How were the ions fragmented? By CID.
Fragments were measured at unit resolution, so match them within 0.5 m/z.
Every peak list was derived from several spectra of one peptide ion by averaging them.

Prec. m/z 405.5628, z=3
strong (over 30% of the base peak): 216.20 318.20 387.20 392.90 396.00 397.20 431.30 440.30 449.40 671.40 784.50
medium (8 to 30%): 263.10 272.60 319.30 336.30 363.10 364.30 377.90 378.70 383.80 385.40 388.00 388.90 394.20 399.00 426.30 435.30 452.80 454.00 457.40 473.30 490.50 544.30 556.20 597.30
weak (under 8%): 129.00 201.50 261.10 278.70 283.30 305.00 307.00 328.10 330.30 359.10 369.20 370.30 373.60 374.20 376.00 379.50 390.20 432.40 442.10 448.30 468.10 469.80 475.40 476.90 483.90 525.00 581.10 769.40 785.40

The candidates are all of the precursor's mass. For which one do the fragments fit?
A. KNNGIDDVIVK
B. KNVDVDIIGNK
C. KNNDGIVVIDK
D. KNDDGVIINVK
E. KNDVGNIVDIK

The answer is B, KNVDVDIIGNK.

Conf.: confident
Fragment matches: 261.10 is y2 | 318.20 is y3 | 431.30 is y4 | 216.20 is y4++ | 272.60 is y5++ | 330.30 is y6++ | 457.40 is b4 | 556.20 is b5 | 278.70 is b5++ | 671.40 is b6 | 336.30 is b6++ | 784.50 is b7 | 392.90 is b7++ | 449.40 is b8++ | 383.80 is b7-H2O++ | 440.30 is b8-H2O++ or b4-NH3 | 432.40 is y4 isotope | 785.40 is b7 isotope